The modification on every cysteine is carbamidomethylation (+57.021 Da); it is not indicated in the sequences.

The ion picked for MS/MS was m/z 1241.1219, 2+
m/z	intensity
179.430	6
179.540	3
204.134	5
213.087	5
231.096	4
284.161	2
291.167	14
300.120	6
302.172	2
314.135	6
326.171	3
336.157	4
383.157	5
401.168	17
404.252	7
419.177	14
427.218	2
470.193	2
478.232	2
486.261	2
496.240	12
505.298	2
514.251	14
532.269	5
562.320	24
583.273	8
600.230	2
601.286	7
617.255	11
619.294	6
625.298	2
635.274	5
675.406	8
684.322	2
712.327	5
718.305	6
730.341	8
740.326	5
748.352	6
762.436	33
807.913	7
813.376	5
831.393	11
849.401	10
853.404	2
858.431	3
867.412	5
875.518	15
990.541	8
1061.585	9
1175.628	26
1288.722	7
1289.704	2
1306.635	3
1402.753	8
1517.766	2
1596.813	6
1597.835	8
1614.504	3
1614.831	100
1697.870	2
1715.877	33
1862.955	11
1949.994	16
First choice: STETLSFTPDNINADISLGTLSGK, probability 99%
PTMs: none | Mass error: +0.4 ppm | Cleavages seen: 19 of 23 | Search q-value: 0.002 | Species: Escherichia coli | Neutral mass: 2480.229 Da | Cleavage: one end was not made by the enzyme
Annotated peaks:
179.430	6	?
179.540	3	?
204.134	5	y2
213.087	5	internal PD
231.096	4	internal TE
284.161	2	internal TLS-18
291.167	14	y3
300.120	6	b3-18
302.172	2	internal TLS
314.135	6	internal TPD
326.171	3	?
336.157	4	internal SFT
383.157	5	?
401.168	17	b4-18
404.252	7	y4
419.177	14	b4
427.218	2	?
470.193	2	?
478.232	2	?
486.261	2	?
496.240	12	?
505.298	2	y5
514.251	14	b5-18
532.269	5	b5
562.320	24	y6
583.273	8	?
600.230	2	?
601.286	7	b6-18
617.255	11	?
619.294	6	b6
625.298	2	internal PDNINA
635.274	5	?
675.406	8	y7
684.322	2	?
712.327	5	?
718.305	6	?
730.341	8	?
740.326	5	?
748.352	6	b7-18
762.436	33	y8
807.913	7	y16^2
813.376	5	?
831.393	11	?
849.401	10	b8-18
853.404	2	?
858.431	3	?
867.412	5	b8
875.518	15	y9
990.541	8	y10
1061.585	9	y11
1175.628	26	y12
1288.722	7	y13
1289.704	2	?
1306.635	3	?
1402.753	8	y14
1517.766	2	y15
1596.813	6	y16-18
1597.835	8	?
1614.504	3	?
1614.831	100	y16
1697.870	2	y17-18
1715.877	33	y17
1862.955	11	y18
1949.994	16	y19

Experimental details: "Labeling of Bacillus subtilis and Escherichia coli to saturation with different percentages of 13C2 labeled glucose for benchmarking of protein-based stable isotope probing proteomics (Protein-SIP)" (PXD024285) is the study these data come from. Organisms in this study: Escherichia coli and Bacillus subtilis subsp. subtilis 6051-HGW. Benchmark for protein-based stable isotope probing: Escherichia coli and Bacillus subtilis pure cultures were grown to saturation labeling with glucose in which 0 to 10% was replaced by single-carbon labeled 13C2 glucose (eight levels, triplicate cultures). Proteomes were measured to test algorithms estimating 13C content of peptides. The sample: strain: K12; material: cells; medium: M9 minimal medium with glucose; treatment: glucose-2-13C labeling; dose: 0% 13C2 glucose (natural abundance). The proteins underwent trypsin digestion. Mass spectrometer: Q Exactive Plus. Fragmentation method: HCD.